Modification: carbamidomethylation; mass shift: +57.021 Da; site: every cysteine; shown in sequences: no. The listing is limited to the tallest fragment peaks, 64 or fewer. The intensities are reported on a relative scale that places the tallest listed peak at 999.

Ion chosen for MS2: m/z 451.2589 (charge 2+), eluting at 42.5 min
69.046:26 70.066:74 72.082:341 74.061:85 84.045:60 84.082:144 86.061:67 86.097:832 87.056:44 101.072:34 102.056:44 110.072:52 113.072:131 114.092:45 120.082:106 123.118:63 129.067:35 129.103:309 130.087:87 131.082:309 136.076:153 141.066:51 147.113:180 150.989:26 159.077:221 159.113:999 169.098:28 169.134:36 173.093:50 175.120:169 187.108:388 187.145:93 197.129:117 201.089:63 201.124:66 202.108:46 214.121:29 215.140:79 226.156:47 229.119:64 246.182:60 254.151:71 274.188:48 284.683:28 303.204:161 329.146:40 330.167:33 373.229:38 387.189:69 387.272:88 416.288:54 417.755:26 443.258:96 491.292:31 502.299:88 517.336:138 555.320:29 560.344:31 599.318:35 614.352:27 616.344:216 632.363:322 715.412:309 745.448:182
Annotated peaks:
ion	m/z
a2	159.113
imm(L/I)	86.097
b2	187.108
imm(V)	72.082
y6	715.412
y5	616.344
y1	175.120
y4	502.299
y3	387.272
internal DI-CO	201.124
internal DI	229.119
y2	274.188
imm(N)	87.056
internal VND	329.146
y5-NH3	599.318
internal VN	214.121
b2-H2O	169.098
Top hit: SVVNDIVR
Estimated confidence: 99%
Next best: -
Elemental formula: C38H68N12O13; Monoisotopic mass: 900.5029 Da; Cleavage: one end was not made by the enzyme; Residues the ladder does not order: S1-V2

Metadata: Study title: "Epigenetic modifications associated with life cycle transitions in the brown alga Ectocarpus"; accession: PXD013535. Species: Ectocarpus siliculosus. Sample details: strain: Ec32; material: histones from isolated nuclei; extract: acid-extracted histones, SDS-PAGE gel band, protease digest. enzyme=trypsin. Peptides were fragmented with HCD and the spectra were recorded on Q Exactive HF-X.